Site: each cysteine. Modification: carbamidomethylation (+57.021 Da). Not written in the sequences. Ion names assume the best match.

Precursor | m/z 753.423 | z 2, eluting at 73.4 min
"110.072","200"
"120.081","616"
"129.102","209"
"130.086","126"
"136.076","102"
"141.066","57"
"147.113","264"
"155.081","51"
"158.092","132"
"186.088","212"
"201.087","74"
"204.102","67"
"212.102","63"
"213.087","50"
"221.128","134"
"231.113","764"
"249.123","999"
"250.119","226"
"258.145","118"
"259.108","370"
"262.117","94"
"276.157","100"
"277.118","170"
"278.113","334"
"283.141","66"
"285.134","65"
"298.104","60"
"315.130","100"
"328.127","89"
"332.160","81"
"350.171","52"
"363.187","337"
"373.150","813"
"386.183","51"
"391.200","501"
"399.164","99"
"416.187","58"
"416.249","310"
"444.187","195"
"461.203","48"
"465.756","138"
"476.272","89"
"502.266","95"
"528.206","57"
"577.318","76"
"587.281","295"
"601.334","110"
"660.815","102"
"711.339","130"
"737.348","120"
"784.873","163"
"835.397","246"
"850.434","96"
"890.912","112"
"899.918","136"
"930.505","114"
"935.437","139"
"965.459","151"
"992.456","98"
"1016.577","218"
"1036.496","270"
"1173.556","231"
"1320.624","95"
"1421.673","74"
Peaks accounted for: 147.113: y1 +K, 416.249: y4 +PAT, 1016.577: y10, 278.113: b2 +NY, 391.200: b3 +L, 129.102: y1-H2O, 130.086: y1-NH3, 250.119: a2, 136.076: immonium Y
Ranking: {"NYLVPYGLAVPATK": "90%"}
Modifications: none; Elemental formula: C72H112N16O19; Calculated monoisotopic mass: 1504.8290 Da; Intensity explained: 19%; Measured neutral mass: 1504.831 Da; Residues the ladder does not order: N1-Y2, P5-V10, P11-T13
Probably mixed in: EFNAETFTFHADICTLSEK [z=3] - 276.157: y2, 277.118: b2, 363.187: y3, 476.272: y4, 577.318: y5, 737.348: y6, 850.434: y7, 965.459: y8, 1036.496: y9, 1173.556: y10, 1320.624: y11, 1421.673: y12

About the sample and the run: Digest: trypsin. Recorded with HCD fragmentation (instrument: Q Exactive HF-X).